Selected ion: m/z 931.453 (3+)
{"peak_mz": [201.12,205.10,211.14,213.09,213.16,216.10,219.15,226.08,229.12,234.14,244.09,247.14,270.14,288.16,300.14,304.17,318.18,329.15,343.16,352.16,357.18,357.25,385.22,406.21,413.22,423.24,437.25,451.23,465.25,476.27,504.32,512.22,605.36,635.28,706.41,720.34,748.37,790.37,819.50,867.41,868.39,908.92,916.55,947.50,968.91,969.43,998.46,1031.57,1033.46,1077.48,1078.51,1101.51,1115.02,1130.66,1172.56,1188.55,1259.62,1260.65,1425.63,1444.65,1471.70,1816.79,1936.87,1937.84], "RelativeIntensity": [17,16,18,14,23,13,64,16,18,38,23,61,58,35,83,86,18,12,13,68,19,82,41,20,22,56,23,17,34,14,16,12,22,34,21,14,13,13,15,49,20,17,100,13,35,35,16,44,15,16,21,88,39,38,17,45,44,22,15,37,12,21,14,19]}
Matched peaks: 219.15 (a2+) | 234.14 (y2+) | 247.14 (b2+) | 300.14 (internal PAM) | 304.17 (b3+) | 318.18 (internal GFL) | 352.16 (y6-NH3++) | 413.22 (internal LPAM) | 423.24 (a4+) | 451.23 (b4+) | 465.25 (internal FGFL) | 476.27 (y4+) | 720.34 (y6+) | 867.41 (y7+) | 1101.51 (y9+) | 1188.55 (y10+) | 1444.65 (y13+)
Ranked matches:
  VFGFLPAMIGGQEGQASPHFEDLESK isolated at M+1 (tentative)
  VFGFLPAMIGGQ(+0.98)EGQASPHFEDLESK (speculative)
The 1 Da shift has two readings: isotope or deamidation.
Taxon: Homo sapiens
Measured neutral mass: 2791.337 Da (M+1 peak)

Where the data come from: Species: Homo sapiens. Conditions of this sample: material: colon mucosa biopsy; clinical group: rheumatoid arthritis, gastrointestinal healthy; method: label-free LC-MS/MS, Q Exactive Plus, positive DDA. Protein cleavage by trypsin. The fragments were produced by HCD.